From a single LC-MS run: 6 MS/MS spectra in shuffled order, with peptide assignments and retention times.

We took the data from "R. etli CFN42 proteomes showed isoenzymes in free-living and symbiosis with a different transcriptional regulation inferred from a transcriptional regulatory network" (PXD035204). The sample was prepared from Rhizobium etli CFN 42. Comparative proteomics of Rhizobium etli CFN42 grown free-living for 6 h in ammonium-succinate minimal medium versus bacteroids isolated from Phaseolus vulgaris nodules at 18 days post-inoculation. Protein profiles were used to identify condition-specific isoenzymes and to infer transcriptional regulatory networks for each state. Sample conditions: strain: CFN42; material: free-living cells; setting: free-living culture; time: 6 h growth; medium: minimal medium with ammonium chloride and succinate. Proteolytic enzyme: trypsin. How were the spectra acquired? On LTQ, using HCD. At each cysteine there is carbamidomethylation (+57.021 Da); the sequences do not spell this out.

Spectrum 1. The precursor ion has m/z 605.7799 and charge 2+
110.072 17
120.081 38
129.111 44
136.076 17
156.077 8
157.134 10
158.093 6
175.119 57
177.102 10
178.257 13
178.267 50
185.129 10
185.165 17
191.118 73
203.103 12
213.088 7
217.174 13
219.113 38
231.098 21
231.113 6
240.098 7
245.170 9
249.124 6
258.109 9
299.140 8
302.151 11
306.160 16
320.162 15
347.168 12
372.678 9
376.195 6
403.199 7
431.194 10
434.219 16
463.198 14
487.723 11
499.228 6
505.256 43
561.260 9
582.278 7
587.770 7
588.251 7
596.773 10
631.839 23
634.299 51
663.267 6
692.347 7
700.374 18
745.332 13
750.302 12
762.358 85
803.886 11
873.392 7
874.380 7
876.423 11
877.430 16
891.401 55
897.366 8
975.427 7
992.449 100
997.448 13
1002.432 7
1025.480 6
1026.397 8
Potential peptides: {"AFTEQQ[Deamidated]AQMR": "99%"}
Labelled peaks:
110.072 17 unassigned
120.081 38 imm F
129.111 44 unassigned
136.076 17 unassigned
156.077 8 unassigned
157.134 10 unassigned
158.093 6 y1-NH3
175.119 57 y1
177.102 10 unassigned
178.257 13 unassigned
178.267 50 unassigned
185.129 10 unassigned
185.165 17 unassigned
191.118 73 a2
203.103 12 internal TE-CO
213.088 7 internal TE-H2O
217.174 13 unassigned
219.113 38 b2
231.098 21 internal TE
231.113 6 internal FT-H2O
240.098 7 internal EQ-H2O
245.170 9 unassigned
249.124 6 internal FT
258.109 9 internal EQ
299.140 8 unassigned
302.151 11 b3-H2O
306.160 16 y2
320.162 15 b3
347.168 12 unassigned
372.678 9 unassigned
376.195 6 unassigned
403.199 7 unassigned
431.194 10 b4-H2O
434.219 16 y3
463.198 14 unassigned
487.723 11 y8-H2O++
499.228 6 unassigned
505.256 43 y4
561.260 9 y9-H2O++
582.278 7 unassigned
587.770 7 unassigned
588.251 7 unassigned
596.773 10 prec-H2O++
631.839 23 unassigned
634.299 51 y5
663.267 6 unassigned
692.347 7 unassigned
700.374 18 unassigned
745.332 13 y6-NH3
750.302 12 unassigned
762.358 85 y6
803.886 11 unassigned
873.392 7 y7-H2O
874.380 7 y7-NH3
876.423 11 unassigned
877.430 16 unassigned
891.401 55 y7
897.366 8 unassigned
975.427 7 y8-NH3
992.449 100 y8
997.448 13 unassigned
1002.432 7 unassigned
1025.480 6 unassigned
1026.397 8 unassigned
tR = 53.5 min

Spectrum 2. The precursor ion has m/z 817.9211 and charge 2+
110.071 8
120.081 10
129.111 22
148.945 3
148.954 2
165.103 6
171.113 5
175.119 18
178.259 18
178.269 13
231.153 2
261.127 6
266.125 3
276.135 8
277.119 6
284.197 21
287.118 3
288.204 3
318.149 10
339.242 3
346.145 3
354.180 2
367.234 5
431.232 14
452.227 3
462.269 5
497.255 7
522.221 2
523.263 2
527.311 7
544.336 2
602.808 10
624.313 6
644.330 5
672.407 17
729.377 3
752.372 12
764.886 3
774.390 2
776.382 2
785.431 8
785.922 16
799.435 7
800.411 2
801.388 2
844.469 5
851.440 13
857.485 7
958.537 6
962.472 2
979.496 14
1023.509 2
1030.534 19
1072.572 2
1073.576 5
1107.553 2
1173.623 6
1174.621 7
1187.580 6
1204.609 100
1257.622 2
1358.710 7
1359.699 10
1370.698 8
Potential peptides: {"IGLM[Oxidation]PQQVQTAGGYR": "99%"}
Labelled peaks:
110.071 8 unassigned
120.081 10 unassigned
129.111 22 unassigned
148.945 3 unassigned
148.954 2 unassigned
165.103 6 unassigned
171.113 5 b2
175.119 18 y1
178.259 18 unassigned
178.269 13 unassigned
231.153 2 unassigned
261.127 6 internal LM[Oxidation]
266.125 3 unassigned
276.135 8 unassigned
277.119 6 unassigned
284.197 21 b3
287.118 3 unassigned
288.204 3 unassigned
318.149 10 internal GLM[Oxidation]
339.242 3 unassigned
346.145 3 unassigned
354.180 2 internal PQQ
367.234 5 b4-CH4SO
431.232 14 b4
452.227 3 y4
462.269 5 unassigned
497.255 7 unassigned
522.221 2 unassigned
523.263 2 y5
527.311 7 unassigned
544.336 2 unassigned
602.808 10 y11++
624.313 6 y6
644.330 5 unassigned
672.407 17 unassigned
729.377 3 unassigned
752.372 12 y7
764.886 3 unassigned
774.390 2 unassigned
776.382 2 unassigned
785.431 8 unassigned
785.922 16 prec-CH4SO++
799.435 7 unassigned
800.411 2 unassigned
801.388 2 unassigned
844.469 5 unassigned
851.440 13 y8
857.485 7 unassigned
958.537 6 unassigned
962.472 2 y9-NH3
979.496 14 y9
1023.509 2 unassigned
1030.534 19 unassigned
1072.572 2 unassigned
1073.576 5 unassigned
1107.553 2 y10
1173.623 6 unassigned
1174.621 7 unassigned
1187.580 6 y11-NH3
1204.609 100 y11
1257.622 2 unassigned
1358.710 7 unassigned
1359.699 10 unassigned
1370.698 8 unassigned
tR = 90.0 min

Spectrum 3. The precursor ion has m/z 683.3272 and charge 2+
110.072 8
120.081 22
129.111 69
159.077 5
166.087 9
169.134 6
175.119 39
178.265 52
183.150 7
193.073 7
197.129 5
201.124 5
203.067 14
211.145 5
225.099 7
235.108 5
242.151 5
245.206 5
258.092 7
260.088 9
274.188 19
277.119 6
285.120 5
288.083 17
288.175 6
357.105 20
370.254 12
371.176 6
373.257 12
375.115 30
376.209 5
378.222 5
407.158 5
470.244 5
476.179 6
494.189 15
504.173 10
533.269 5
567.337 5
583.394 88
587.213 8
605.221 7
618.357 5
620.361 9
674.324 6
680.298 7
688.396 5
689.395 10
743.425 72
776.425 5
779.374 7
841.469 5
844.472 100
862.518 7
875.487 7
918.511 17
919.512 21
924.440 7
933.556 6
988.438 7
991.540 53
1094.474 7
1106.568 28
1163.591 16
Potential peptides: {"SN[Deamidated]GDFTCPIVVR": "98%"}
Labelled peaks:
110.072 8 unassigned
120.081 22 imm F
129.111 69 unassigned
159.077 5 unassigned
166.087 9 unassigned
169.134 6 unassigned
175.119 39 y1
178.265 52 unassigned
183.150 7 internal PI-CO
193.073 7 unassigned
197.129 5 unassigned
201.124 5 unassigned
203.067 14 b2
211.145 5 internal PI
225.099 7 unassigned
235.108 5 unassigned
242.151 5 unassigned
245.206 5 unassigned
258.092 7 internal CP
260.088 9 b3
274.188 19 y2
277.119 6 unassigned
285.120 5 unassigned
288.083 17 internal N[Deamidated]GD
288.175 6 unassigned
357.105 20 b4-H2O
370.254 12 unassigned
371.176 6 internal CPI
373.257 12 y3
375.115 30 b4
376.209 5 unassigned
378.222 5 unassigned
407.158 5 unassigned
470.244 5 internal CPIV
476.179 6 unassigned
494.189 15 unassigned
504.173 10 b5-H2O
533.269 5 unassigned
567.337 5 unassigned
583.394 88 y5
587.213 8 unassigned
605.221 7 b6-H2O
618.357 5 unassigned
620.361 9 unassigned
674.324 6 prec-H2O++
680.298 7 unassigned
688.396 5 unassigned
689.395 10 unassigned
743.425 72 y6
776.425 5 unassigned
779.374 7 unassigned
841.469 5 unassigned
844.472 100 y7
862.518 7 unassigned
875.487 7 unassigned
918.511 17 unassigned
919.512 21 unassigned
924.440 7 unassigned
933.556 6 unassigned
988.438 7 unassigned
991.540 53 y8
1094.474 7 unassigned
1106.568 28 y9
1163.591 16 y10
tR = 112.9 min

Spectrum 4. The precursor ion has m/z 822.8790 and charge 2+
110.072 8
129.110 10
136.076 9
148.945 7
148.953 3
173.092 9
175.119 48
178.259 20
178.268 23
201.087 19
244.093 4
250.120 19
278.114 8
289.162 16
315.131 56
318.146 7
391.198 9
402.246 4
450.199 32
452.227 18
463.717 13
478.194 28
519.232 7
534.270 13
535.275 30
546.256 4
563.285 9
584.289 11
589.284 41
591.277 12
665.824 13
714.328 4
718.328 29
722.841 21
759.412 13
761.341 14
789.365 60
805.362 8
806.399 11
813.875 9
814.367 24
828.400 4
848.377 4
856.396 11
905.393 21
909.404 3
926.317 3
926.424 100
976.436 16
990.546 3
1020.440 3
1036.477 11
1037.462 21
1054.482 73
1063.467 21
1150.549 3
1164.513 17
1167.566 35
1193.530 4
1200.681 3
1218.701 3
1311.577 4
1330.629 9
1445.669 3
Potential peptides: {"AENYLQHAEHYNR": "99%"}
Labelled peaks:
110.072 8 imm H
129.110 10 unassigned
136.076 9 imm Y
148.945 7 unassigned
148.953 3 unassigned
173.092 9 a2
175.119 48 y1
178.259 20 unassigned
178.268 23 unassigned
201.087 19 b2
244.093 4 internal EN
250.120 19 internal NY-CO
278.114 8 internal NY
289.162 16 y2
315.131 56 b3
318.146 7 unassigned
391.198 9 internal NYL
402.246 4 unassigned
450.199 32 a4
452.227 18 y3
463.717 13 y7++
478.194 28 b4
519.232 7 y8-NH3++
534.270 13 unassigned
535.275 30 unassigned
546.256 4 unassigned
563.285 9 a5
584.289 11 y9++
589.284 41 y4
591.277 12 b5
665.824 13 y10++
714.328 4 y11-NH3++
718.328 29 y5
722.841 21 y11++
759.412 13 unassigned
761.341 14 unassigned
789.365 60 y6
805.362 8 unassigned
806.399 11 unassigned
813.875 9 prec-H2O++
814.367 24 prec-NH3++
828.400 4 a7
848.377 4 unassigned
856.396 11 b7
905.393 21 unassigned
909.404 3 unassigned
926.317 3 unassigned
926.424 100 y7
976.436 16 unassigned
990.546 3 unassigned
1020.440 3 unassigned
1036.477 11 y8-H2O
1037.462 21 y8-NH3
1054.482 73 y8
1063.467 21 unassigned
1150.549 3 y9-NH3
1164.513 17 unassigned
1167.566 35 y9
1193.530 4 b10
1200.681 3 unassigned
1218.701 3 unassigned
1311.577 4 unassigned
1330.629 9 y10
1445.669 3 unassigned
tR = 75.5 min

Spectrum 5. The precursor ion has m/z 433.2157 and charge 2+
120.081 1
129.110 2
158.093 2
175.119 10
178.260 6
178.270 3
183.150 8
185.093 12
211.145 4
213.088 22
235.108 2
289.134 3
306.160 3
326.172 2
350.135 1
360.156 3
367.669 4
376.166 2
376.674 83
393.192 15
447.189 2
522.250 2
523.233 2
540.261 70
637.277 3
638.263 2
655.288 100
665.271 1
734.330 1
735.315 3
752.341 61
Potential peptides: {"LPDFSMR": "99%"}
Labelled peaks:
120.081 1 imm F
129.110 2 unassigned
158.093 2 y1-NH3
175.119 10 y1
178.260 6 unassigned
178.270 3 unassigned
183.150 8 a2
185.093 12 internal PD-CO
211.145 4 b2
213.088 22 internal PD
235.108 2 internal FS
289.134 3 y2-NH3
306.160 3 y2
326.172 2 b3
350.135 1 internal DFS
360.156 3 internal PDF
367.669 4 y6-H2O++
376.166 2 y3-NH3
376.674 83 y6++
393.192 15 y3
447.189 2 internal PDFS
522.250 2 y4-H2O
523.233 2 y4-NH3
540.261 70 y4
637.277 3 y5-H2O
638.263 2 y5-NH3
655.288 100 y5
665.271 1 unassigned
734.330 1 y6-H2O
735.315 3 y6-NH3
752.341 61 y6
tR = 157.4 min

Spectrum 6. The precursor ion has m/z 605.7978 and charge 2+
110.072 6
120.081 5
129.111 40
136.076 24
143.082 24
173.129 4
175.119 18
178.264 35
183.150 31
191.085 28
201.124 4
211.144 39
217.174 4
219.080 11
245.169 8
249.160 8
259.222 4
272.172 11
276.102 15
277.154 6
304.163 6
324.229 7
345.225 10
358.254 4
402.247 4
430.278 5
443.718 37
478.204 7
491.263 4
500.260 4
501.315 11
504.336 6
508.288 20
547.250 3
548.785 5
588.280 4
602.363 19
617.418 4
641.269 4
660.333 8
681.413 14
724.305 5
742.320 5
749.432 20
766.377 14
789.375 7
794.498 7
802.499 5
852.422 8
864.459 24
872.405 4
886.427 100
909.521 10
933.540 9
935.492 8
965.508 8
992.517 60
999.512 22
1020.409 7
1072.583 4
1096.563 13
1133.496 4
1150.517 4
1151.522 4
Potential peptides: {"SMGADFTAAALR": "99%"}
Labelled peaks:
110.072 6 unassigned
120.081 5 imm F
129.111 40 unassigned
136.076 24 unassigned
143.082 24 unassigned
173.129 4 unassigned
175.119 18 y1
178.264 35 unassigned
183.150 31 unassigned
191.085 28 a2
201.124 4 unassigned
211.144 39 unassigned
217.174 4 unassigned
219.080 11 b2
245.169 8 unassigned
249.160 8 unassigned
259.222 4 unassigned
272.172 11 unassigned
276.102 15 b3
277.154 6 unassigned
304.163 6 unassigned
324.229 7 unassigned
345.225 10 unassigned
358.254 4 unassigned
402.247 4 unassigned
430.278 5 y4
443.718 37 unassigned
478.204 7 unassigned
491.263 4 unassigned
500.260 4 unassigned
501.315 11 y5
504.336 6 unassigned
508.288 20 unassigned
547.250 3 unassigned
548.785 5 unassigned
588.280 4 unassigned
602.363 19 y6
617.418 4 unassigned
641.269 4 unassigned
660.333 8 unassigned
681.413 14 unassigned
724.305 5 unassigned
742.320 5 unassigned
749.432 20 y7
766.377 14 unassigned
789.375 7 unassigned
794.498 7 unassigned
802.499 5 unassigned
852.422 8 unassigned
864.459 24 y8
872.405 4 unassigned
886.427 100 unassigned
909.521 10 unassigned
933.540 9 unassigned
935.492 8 y9
965.508 8 unassigned
992.517 60 y10
999.512 22 unassigned
1020.409 7 unassigned
1072.583 4 unassigned
1096.563 13 unassigned
1133.496 4 unassigned
1150.517 4 unassigned
1151.522 4 unassigned
tR = 108.2 min